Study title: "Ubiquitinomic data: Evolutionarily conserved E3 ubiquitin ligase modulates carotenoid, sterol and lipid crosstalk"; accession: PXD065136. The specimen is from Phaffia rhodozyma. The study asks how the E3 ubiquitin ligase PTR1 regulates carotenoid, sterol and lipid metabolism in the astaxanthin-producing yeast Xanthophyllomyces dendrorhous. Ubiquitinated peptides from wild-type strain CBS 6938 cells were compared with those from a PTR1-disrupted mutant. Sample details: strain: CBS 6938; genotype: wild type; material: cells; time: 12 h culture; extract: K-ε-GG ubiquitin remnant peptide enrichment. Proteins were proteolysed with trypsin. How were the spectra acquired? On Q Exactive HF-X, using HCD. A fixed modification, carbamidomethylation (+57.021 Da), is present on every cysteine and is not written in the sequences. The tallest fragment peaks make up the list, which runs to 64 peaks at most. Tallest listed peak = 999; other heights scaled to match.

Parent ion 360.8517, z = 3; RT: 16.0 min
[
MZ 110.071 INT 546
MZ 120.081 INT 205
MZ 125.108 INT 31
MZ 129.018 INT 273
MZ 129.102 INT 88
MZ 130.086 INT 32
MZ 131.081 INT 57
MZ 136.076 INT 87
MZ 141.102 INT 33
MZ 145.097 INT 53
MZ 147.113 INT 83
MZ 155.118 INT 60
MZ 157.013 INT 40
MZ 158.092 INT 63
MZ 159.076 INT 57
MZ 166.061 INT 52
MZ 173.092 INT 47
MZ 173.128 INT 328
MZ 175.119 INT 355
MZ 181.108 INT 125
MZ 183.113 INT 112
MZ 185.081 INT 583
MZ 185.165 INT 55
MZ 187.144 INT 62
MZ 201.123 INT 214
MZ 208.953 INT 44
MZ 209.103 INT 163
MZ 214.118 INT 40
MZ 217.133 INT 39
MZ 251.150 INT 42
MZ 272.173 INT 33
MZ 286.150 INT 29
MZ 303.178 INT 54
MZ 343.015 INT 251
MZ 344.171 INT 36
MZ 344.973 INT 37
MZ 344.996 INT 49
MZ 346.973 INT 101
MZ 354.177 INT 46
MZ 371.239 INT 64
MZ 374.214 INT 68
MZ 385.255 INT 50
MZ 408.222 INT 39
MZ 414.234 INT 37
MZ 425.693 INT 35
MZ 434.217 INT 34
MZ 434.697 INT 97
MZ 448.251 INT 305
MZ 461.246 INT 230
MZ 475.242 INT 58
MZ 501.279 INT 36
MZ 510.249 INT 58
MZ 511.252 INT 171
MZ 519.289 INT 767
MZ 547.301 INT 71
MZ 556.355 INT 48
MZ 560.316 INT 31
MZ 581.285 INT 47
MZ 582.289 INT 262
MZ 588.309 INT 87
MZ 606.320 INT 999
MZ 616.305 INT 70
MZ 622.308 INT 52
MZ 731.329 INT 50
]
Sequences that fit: {"VIHCTWHK": "very likely"}
Molecular formula: C49H73N15O11S
Error: -0.2 ppm
Explained intensity: 13%
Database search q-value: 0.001
Protein's organism: Phaffia rhodozyma
Assigned peaks: 110.071 [Imm-H]; 129.102 [y1-H2O]; 130.086 [y1-NH3]; 147.113 [y1]; 185.165 [a2]; 286.150 [y4(2+)]; 425.693 [y6-H2O(2+)]; 434.697 [y6(2+)]; 510.249 [b4]; 731.329 [y5]